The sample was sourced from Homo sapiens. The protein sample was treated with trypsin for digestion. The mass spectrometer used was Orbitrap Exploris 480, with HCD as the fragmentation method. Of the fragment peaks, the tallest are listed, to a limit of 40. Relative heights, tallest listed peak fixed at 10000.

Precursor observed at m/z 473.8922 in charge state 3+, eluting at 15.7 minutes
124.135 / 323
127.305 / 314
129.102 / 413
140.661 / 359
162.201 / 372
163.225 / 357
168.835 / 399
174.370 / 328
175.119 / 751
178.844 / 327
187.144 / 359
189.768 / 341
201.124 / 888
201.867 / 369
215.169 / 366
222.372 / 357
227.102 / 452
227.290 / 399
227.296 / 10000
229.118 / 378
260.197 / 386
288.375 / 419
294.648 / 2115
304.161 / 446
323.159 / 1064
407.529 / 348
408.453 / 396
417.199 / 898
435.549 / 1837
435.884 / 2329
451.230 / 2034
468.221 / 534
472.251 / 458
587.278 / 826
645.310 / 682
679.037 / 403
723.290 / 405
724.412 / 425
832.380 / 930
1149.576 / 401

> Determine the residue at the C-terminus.
Arginine, symbol R.

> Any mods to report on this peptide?
Negative.

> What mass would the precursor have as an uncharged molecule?
Neutral mass = 3 × (m/z − 1.00728) = 1418.655 Da.

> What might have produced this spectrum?
DIRSDTSGHFER, 99%

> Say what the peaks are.
435.88,y11+++ isotope
294.65,y4++
451.23,y3
435.55,y11+++
323.16,y5++
832.38,b8
417.20,y7++
201.12,a2
587.28,b5
175.12,y1
645.31,y5
468.22,prec-NH3+++
472.25,b4
304.16,y2
229.12,b2